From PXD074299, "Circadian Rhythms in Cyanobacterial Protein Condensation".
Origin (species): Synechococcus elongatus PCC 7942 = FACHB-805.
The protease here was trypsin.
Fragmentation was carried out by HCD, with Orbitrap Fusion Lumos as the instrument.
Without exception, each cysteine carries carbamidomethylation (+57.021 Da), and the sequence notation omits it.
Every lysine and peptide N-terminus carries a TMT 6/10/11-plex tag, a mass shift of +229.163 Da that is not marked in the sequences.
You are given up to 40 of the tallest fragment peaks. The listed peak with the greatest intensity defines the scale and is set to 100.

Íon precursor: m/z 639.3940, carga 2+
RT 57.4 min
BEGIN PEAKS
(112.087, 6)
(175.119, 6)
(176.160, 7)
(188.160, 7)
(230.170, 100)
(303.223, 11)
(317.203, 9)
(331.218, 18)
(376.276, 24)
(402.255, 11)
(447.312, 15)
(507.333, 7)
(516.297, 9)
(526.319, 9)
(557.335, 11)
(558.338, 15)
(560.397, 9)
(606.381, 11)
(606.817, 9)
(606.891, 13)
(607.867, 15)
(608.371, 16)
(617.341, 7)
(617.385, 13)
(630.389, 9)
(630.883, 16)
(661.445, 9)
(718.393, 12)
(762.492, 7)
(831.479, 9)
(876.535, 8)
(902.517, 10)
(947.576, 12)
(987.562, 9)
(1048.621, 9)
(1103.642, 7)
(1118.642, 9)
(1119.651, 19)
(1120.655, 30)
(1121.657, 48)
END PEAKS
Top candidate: TANTTLAK, 0.99
PTMs: only the fixed ones
Formula: C50[13C]8H102N12[15N]2O17
Monoisotopic mass: 1276.7756 Da
Error: -1.7 ppm
Matched intensity: 51%
Bonds covered: 7 of 7
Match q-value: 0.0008
From protein: Ribulose bisphosphate carboxylase large chain (cbbL, Q31NB3)
Position in protein: 272-279
Precursor neutral mass: 1276.773 Da
Peak identities: 230.170 = intact tag, 303.223 = a1, 331.218 = b1, 376.276 = y1, 402.255 = b2, 447.312 = y2, 516.297 = b3, 560.397 = y3, 617.341 = b4, 630.389 = parent-H2O^2, 630.883 = parent-NH3^2, 661.445 = y4, 718.393 = b5, 762.492 = y5, 831.479 = b6, 876.535 = y6, 902.517 = b7, 947.576 = y7